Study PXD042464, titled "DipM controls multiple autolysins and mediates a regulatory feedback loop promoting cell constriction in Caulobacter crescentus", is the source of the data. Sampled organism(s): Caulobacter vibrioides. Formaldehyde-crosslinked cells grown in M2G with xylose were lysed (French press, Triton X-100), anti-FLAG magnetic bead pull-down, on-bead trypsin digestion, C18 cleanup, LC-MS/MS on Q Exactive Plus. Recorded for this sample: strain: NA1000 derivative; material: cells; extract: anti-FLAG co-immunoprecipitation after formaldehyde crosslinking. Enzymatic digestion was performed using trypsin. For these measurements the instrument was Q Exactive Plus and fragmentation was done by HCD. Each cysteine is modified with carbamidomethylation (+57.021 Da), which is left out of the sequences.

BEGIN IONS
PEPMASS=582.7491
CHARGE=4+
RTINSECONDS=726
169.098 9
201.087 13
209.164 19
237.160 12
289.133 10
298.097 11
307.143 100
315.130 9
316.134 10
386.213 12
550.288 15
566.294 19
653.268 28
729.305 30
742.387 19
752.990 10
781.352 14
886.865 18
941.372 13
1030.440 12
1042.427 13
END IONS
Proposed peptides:
1. AAAENVHCYGVNTCKGSSDCK	probable, 90%
Elemental formula: C92H146N30O35S3
Theoretical neutral mass: 2326.9729 Da
Mass error: -2.4 ppm
Explained intensity: 68%
Bond coverage: 8 of 20
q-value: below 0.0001
Protein's organism: Caulobacter vibrioides
Order not shown by the fragments: A3-V6, H7-N12, G16-D19, C20-K21
Assignments: 307.143 is y2, 729.305 is y19^3+, 653.268 is y6, 886.865 is y15^2+, 781.352 is y7, 201.087 is int(AE), 941.372 is y8, 1042.427 is y9, 298.097 is int(HC), 752.990 is y20^3+, 289.133 is y2-H2O, 315.130 is int(AEN)